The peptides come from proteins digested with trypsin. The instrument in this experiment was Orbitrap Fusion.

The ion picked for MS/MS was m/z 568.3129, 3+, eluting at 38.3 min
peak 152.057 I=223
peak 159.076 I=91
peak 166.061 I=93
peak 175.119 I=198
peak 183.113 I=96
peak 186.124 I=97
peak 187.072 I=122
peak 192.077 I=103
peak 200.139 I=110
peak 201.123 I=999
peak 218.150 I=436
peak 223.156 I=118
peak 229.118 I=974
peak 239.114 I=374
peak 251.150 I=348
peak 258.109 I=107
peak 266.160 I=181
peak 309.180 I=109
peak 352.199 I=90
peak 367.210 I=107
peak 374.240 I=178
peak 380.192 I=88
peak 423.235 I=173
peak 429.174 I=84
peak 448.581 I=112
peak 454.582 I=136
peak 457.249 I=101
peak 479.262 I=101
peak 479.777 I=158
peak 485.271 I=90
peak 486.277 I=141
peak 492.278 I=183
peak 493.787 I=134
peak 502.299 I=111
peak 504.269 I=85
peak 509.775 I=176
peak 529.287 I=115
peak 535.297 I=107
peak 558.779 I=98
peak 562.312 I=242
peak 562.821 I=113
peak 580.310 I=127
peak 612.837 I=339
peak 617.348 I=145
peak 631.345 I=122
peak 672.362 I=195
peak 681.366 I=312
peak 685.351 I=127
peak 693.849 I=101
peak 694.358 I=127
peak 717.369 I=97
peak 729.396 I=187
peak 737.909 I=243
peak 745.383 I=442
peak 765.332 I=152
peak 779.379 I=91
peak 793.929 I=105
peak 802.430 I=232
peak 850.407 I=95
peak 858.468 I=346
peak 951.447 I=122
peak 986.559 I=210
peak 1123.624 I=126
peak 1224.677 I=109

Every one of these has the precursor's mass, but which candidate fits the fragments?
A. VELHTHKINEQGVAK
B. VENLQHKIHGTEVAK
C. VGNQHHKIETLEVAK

A. For the b and y ions, the match counts are 21 for A, 5 for B and 3 for C.

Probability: 99%
Interpreted peaks:
| m/z | ion |
|---|---|
| 201.123 | a2 |
| 229.118 | b2 |
| 745.383 | y7 |
| 218.150 | y2 |
| 239.114 | internal HT |
| 251.150 | internal LH |
| 858.468 | y8 |
| 612.837 | y11²⁺ |
| 681.366 | y12²⁺ |
| 737.909 | y13²⁺ |
| 562.312 | y10²⁺ |
| 802.430 | y14²⁺ |
| 986.559 | y9 |
| 672.362 | y12-H2O²⁺ |
| 729.396 | y13-NH3²⁺ |
| 492.278 | y13³⁺ |
| 266.160 | internal HK |
| 374.240 | y4 |
| 423.235 | b7²⁺ |
| 479.777 | b8²⁺ |
| 454.582 | y12³⁺ |
| 493.787 | y9²⁺ |
| 685.351 | b12-NH3²⁺ |
| 580.310 | b5 |
| 1123.624 | y10 |
| 631.345 | y6 |
| 223.156 | internal LH-CO |
| 502.299 | y5 |
| 200.139 | y2-H2O |
| 1224.677 | y11 |
| 258.109 | internal EQ |
| 367.210 | internal THK |
| 479.262 | b4 |
| 717.369 | b6 |
| 352.199 | internal LHT |
| 485.271 | y5-NH3 |
| 380.192 | internal ELH |
| 504.269 | internal HTHK |
| 429.174 | internal NEQG |